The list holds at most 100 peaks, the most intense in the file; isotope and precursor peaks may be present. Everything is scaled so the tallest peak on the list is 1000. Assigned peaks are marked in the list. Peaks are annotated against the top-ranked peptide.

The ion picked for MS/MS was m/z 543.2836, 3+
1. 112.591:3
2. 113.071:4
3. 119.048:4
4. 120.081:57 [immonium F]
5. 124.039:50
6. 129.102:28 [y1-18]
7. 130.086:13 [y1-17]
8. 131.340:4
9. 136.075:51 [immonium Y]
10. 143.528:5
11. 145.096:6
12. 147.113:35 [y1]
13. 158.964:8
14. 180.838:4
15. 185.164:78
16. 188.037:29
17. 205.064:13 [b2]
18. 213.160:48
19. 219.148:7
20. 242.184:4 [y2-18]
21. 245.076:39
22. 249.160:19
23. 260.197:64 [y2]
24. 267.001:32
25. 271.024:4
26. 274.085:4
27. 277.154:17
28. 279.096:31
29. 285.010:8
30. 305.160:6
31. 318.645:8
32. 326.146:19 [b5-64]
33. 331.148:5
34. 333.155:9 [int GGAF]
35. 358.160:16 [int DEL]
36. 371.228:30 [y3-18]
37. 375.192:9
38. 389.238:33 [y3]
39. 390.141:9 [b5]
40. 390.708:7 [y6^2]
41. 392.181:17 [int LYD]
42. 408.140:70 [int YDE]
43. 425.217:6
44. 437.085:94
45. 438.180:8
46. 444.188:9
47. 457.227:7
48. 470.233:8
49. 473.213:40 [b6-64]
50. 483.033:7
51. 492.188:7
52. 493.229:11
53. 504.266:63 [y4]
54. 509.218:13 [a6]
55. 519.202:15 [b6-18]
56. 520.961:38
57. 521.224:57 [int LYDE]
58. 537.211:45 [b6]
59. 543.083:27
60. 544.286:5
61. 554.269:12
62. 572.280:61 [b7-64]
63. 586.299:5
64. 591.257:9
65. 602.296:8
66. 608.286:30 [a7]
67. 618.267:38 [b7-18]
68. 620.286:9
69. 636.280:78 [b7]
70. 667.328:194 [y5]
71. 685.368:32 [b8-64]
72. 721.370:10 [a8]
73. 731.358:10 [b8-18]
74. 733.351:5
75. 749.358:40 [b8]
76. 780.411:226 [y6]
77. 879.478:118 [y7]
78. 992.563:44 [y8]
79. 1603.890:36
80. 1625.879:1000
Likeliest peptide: GM[Oxidation]GGAFVLVLYDELK (confidence 0.99)
Modified residues: oxidation on M2; Monoisotopic mass: 1626.8327 Da; Explained intensity: 48%; Backbone bonds with an ion: 11 of 14; From protein: ADP/ATP translocase (slc25a5, Q8JHI0); Neutral mass: 1626.829 Da

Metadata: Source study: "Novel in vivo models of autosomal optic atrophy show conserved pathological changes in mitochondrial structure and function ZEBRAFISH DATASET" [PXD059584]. Sample species: Danio rerio. Conditions of this sample: material: larval heads. Enzymatic digestion was performed using trypsin. Acquisition was done on Q Exactive. Processing: isotope clusters collapsed and converted to charge 1; other peaks left as measured.